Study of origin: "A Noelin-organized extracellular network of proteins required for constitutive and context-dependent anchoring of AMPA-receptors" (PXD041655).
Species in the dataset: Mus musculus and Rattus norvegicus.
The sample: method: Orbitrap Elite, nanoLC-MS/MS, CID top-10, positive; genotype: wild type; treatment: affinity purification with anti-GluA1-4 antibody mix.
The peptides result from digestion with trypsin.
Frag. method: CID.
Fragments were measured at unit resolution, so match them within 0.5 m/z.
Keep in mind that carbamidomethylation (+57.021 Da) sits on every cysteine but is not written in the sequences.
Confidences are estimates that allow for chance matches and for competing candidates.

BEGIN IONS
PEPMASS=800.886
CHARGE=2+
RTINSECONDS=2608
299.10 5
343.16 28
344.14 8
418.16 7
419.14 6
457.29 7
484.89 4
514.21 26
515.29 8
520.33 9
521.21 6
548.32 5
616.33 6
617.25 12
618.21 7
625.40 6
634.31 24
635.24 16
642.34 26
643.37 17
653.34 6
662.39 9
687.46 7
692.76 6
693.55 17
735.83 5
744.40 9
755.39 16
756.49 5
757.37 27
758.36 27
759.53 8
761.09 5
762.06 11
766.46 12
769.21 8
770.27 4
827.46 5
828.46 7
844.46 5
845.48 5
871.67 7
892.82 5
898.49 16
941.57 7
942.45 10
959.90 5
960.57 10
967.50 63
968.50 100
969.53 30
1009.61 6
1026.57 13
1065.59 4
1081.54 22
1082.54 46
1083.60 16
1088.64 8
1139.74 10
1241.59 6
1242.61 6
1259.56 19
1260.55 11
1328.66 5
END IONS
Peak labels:
ion	m/z
y3 +PAR	343.16
y4 +N	457.29
y5 +G	514.21
y6 +Q	642.34
y7 +D	757.37
y9 +PI	967.50
y10 +N	1081.54
b4	520.33
b5 +N	634.31
b7 +PI	844.46
y6-17	625.40
b5-18	616.33
b5-17	617.25
b7-17	827.46
b8-18	941.57
b8-17	942.45
b11-17	1241.59
y5 iso1	515.29
b5-17 iso1	618.21
Peptide call: TDFK[Formyl]NPIDQGNPAR
Conf.: more likely than not
Other possibilities: [Formyl]-TDFKNPIDQGNPAR (less likely)
The fragments leave the site open.